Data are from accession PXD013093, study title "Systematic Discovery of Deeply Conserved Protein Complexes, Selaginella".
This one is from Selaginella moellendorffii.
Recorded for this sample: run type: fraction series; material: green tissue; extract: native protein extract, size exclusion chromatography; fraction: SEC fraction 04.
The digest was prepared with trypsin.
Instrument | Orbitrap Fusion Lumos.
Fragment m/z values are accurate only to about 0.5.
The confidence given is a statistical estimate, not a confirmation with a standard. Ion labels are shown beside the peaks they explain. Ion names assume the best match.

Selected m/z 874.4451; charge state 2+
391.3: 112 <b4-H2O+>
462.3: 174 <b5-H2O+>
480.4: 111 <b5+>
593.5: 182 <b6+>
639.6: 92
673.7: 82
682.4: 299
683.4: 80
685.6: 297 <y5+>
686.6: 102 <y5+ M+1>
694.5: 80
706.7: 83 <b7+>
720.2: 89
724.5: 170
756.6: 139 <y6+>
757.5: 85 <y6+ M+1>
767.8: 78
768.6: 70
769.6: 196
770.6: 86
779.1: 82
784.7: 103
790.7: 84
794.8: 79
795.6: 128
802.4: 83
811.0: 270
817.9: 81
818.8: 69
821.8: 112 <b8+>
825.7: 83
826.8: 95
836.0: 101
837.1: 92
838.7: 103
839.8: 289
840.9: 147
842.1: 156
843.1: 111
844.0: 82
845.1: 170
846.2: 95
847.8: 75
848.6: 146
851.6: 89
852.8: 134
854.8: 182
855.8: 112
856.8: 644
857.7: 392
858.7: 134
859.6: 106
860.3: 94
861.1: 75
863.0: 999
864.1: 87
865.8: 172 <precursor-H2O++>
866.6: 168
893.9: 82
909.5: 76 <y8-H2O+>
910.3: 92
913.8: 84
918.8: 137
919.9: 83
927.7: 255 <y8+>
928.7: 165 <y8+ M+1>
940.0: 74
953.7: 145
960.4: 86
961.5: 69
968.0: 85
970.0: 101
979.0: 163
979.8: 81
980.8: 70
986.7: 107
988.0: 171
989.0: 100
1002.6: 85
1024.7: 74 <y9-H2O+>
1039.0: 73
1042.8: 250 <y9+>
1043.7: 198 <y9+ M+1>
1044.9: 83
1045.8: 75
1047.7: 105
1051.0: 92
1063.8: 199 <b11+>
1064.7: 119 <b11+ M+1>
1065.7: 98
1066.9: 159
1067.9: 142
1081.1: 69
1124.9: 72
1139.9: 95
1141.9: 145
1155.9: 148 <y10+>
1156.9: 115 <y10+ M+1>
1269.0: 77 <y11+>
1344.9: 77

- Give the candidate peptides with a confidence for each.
  [-17.0265]-QPVTALIDGNAPEFHR, probability 0.95

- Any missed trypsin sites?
  Zero.

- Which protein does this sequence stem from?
  Peptidase C1A papain C-terminal domain-containing protein (SELMODRAFT_75571, D8QP35), residues 142 to 157 (other genes whose proteins hold it: 1).

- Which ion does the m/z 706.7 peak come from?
  m/z 706.7 = b7+; the first 7 residues (QPVTALI), charge 1+.

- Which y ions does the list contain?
  y5, y6, y8, y9, y10 and y11.